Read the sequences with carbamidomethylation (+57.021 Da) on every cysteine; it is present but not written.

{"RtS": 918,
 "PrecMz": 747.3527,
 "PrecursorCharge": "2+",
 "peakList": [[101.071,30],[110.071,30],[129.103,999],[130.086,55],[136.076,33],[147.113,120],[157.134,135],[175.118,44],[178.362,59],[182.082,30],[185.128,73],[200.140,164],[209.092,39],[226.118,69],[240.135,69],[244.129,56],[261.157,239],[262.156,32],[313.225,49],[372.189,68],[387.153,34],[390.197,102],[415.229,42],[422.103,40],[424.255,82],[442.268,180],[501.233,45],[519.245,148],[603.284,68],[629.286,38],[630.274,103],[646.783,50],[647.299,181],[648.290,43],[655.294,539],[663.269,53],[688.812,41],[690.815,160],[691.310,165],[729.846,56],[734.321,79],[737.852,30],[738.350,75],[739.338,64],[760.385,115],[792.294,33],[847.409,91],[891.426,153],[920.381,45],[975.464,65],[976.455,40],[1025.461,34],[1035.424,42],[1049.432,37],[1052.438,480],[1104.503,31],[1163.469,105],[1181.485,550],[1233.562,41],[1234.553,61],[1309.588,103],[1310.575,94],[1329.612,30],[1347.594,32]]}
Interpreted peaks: -
Proposed sequence: unassigned
Precursor neutral mass: 1492.691 Da

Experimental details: The sample derives from Homo sapiens. The digesting enzyme was trypsin. For these measurements the instrument was Orbitrap Fusion Lumos.